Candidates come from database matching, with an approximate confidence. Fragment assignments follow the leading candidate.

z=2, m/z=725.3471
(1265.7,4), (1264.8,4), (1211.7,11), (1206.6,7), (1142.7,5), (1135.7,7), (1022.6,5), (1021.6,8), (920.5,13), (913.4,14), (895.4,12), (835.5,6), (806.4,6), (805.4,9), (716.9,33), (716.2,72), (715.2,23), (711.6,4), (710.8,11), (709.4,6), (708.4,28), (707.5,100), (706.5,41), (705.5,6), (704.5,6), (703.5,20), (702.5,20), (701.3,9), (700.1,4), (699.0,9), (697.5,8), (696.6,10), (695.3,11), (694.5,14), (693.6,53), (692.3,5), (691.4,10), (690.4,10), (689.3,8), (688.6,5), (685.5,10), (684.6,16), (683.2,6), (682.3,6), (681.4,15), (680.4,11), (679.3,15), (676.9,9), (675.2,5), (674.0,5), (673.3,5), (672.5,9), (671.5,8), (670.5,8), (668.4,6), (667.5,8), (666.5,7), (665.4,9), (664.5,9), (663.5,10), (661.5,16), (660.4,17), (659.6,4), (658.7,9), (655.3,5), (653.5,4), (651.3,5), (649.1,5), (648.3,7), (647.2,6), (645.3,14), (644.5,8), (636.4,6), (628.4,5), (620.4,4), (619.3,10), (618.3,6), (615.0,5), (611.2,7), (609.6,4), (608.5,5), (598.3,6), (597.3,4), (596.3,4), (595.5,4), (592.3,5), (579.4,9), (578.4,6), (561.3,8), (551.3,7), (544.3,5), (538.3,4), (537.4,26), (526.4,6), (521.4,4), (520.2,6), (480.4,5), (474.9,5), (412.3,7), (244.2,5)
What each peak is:
  244.2 y2
  520.2 y4
  619.3 y5
  805.4 y7
  920.5 y8
  1021.6 y9
  645.3 b6
  1206.6 b11
  701.3 y6-17
  412.3 b4-17
  715.2 b7-17
  913.4 b9-17
  716.2 prec-18^2
  620.4 y5 iso1
  1022.6 y9 iso1
Peptide call: GKENTDSVVM(ox)Q(deam)PK (prob. 98%)
Modifications: oxidation on M10 and deamidation on Q11
Formula: C59H100N16O24S
Precursor error: -1.4 ppm
Explained intensity: 19%
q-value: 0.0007
Measured neutral mass: 1448.680 Da

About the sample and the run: Sample species: Homo sapiens. Experimental condition: strain: HEK293T; material: cells; treatment: bait: MALAT1-targeting guide RNA; method: CARPID proximity labelling, LC-MS/MS. enzyme=trypsin. Fragments were measured at unit resolution, so match them within 0.5 m/z.